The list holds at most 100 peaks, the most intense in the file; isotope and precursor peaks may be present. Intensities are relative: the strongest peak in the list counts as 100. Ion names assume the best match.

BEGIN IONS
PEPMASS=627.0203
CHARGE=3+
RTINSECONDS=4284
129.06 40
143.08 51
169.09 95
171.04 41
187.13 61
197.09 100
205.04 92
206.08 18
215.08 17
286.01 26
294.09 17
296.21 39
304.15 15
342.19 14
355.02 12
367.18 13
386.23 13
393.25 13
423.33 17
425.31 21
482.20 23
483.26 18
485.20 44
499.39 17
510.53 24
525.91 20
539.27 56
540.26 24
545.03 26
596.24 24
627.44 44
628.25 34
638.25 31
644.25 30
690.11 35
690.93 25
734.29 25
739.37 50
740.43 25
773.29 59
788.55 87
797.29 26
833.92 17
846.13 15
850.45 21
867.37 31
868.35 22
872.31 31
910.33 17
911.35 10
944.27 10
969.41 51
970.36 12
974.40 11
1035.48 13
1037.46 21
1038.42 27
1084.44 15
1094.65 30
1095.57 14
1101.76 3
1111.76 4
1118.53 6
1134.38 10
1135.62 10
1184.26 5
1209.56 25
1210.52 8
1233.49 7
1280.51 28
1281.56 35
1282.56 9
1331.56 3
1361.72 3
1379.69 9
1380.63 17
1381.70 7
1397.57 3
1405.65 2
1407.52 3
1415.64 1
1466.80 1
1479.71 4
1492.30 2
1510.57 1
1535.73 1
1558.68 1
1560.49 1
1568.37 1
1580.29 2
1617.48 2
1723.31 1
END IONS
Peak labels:
- 129.06: y1-18
- 205.04: b2
- 286.01: b3-18
- 304.15: b3
- 393.25: b8(2+)
- 482.20: y4
- 525.91: y16(3+)
- 539.27: y5
- 540.26: y5 M+1
- 596.24: y12-18(2+)
- 638.25: y6
- 690.11: y14(2+) or b15-18(2+)
- 739.37: y7
- 740.43: y7 M+1
- 788.55: y16(2+)
- 850.45: y8-17
- 867.37: y8
- 868.35: y8 M+1
- 1037.46: y10
- 1094.65: y11
- 1095.57: y11 M+1
- 1209.56: y12
- 1210.52: y12 M+1
- 1280.51: y13
- 1361.72: y14-18
- 1379.69: y14
- 1397.57: b15
ID: FGVPVVADGGIQTVGHVVK (secure, 99%)
Formula: C86H139N23O24
Theoretical neutral mass: 1878.0363 Da
Cleavages seen: 12 of 18
Source protein: Inosine-5'-monophosphate dehydrogenase (impdh1.L, A0A8J1MIL3)
Organism: Xenopus laevis
Order not shown by the fragments: F1-G2, P4-V5, G10-I11, H16-K19

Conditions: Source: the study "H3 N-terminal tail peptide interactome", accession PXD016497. Derived from Xenopus laevis. Peptides were produced with trypsin as the protease. Fragmentation was carried out by HCD, with Orbitrap Fusion as the instrument. Fragments were measured at unit resolution, so match them within 0.5 m/z.